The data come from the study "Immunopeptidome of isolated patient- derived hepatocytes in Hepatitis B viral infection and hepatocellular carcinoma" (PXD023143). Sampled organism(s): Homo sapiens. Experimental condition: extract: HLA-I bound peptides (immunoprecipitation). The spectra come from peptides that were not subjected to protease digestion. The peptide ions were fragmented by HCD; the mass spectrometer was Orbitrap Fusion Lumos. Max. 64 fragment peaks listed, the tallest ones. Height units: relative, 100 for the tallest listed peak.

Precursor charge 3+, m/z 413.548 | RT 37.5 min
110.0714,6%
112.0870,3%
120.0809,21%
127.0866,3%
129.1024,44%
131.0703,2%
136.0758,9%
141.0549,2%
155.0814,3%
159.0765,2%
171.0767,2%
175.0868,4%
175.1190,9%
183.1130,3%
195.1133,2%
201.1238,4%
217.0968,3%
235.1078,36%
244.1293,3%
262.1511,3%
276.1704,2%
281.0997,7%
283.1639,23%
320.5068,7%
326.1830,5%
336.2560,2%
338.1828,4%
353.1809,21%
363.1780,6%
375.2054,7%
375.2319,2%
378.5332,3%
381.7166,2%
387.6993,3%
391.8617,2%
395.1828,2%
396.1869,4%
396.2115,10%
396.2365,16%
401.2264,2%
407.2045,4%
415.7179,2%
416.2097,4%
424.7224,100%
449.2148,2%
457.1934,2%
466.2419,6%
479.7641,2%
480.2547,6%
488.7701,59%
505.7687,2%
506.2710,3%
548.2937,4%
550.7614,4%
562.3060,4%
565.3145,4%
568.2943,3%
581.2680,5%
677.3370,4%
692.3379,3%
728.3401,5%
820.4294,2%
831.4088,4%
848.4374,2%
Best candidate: DFKGPEFRSR (99%)
Formula: C55H83N17O16 | Monoisotopic mass: 1237.6204 Da | Share of listed intensity explained: 61% | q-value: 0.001 | Protein match: Transcriptional regulator ATRX (ATRX, P46100) | Order not fixed by the main ion series: P5-E6, F7-R8
Peak identities: y7++ at 424.7224, y8++ at 488.7701, a2 at 235.1078, y4++ at 283.1639, imm(F) at 120.0809, y6++ at 396.2115, y1 at 175.1190, y9+++ at 375.2054, y8-NH3++ at 480.2547, y8+++ at 326.1830, y7-NH3++ at 416.2097, y5-NH3 at 677.3370, y7-NH3 at 831.4088, y4-NH3 at 548.2937, y9++ at 562.3060, y2 at 262.1511, y6-NH3++ at 387.6993, int. GP at 155.0814, int. GP-CO at 127.0866, imm(R-NH3) at 112.0870, y3-NH3 at 401.2264, y7-H2O++ at 415.7179, y8-H2O++ at 479.7641, int. FK at 276.1704, y7 at 848.4374